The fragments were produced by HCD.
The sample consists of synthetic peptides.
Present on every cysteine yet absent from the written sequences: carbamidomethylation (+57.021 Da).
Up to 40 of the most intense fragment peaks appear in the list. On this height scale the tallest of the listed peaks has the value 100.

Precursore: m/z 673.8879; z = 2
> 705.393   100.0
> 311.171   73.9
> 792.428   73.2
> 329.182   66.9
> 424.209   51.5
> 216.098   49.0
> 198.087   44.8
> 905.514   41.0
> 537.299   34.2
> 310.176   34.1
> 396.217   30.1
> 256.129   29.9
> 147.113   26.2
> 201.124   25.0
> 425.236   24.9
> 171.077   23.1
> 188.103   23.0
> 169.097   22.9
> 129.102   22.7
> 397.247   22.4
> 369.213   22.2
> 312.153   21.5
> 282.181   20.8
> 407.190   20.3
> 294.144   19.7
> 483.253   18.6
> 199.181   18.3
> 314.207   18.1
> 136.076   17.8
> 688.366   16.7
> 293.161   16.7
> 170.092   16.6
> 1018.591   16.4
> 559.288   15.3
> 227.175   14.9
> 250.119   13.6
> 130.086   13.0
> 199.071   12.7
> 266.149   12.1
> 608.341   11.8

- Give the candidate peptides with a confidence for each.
  * QSLLLSPALNYK | 99%

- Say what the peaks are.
  m/z 147.113: y1 +K
m/z 310.176: y2 +Y
m/z 537.299: y4 +LN
m/z 608.341: y5 +A
m/z 705.393: y6 +P
m/z 792.428: y7 +S
m/z 905.514: y8 +L
m/z 1018.591: y9 +L
m/z 216.098: b2 +QS
m/z 329.182: b3 +L
m/z 129.102: y1-H2O
m/z 130.086: y1-NH3
m/z 407.190: y3-NH3
m/z 688.366: y6-NH3
m/z 198.087: b2-H2O
m/z 199.071: b2-NH3
m/z 311.171: b3-H2O
m/z 312.153: b3-NH3
m/z 425.236: b4-NH3
m/z 188.103: a2
m/z 169.097: internal-PA
m/z 199.181: internal-LL-CO
m/z 201.124: internal-SL
m/z 227.175: internal-LL
m/z 256.129: internal-SPA
m/z 282.181: internal-PAL
m/z 314.207: internal-SLL
m/z 369.213: internal-LSPA
m/z 559.288: internal-PALNY
m/z 136.076: imm. Y

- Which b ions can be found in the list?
  b2 and b3.